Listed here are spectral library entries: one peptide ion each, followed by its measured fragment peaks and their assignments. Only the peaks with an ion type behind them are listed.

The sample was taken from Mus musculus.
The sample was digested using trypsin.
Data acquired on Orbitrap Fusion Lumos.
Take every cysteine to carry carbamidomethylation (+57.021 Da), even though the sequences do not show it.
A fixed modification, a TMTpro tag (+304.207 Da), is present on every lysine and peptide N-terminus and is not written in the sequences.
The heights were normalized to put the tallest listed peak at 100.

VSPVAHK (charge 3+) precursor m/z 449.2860
110.07 48 H immonium
209.10 5 internal AH
294.69 17 y2^2
305.21 59 cleaved tag
376.29 7 a1
404.28 28 b1
451.32 100 y1
473.30 25 b2-H2O
491.31 61 b2
659.41 10 y3
659.44 5 a4
687.44 17 b4
758.47 11 b5
Estimated probability: 99%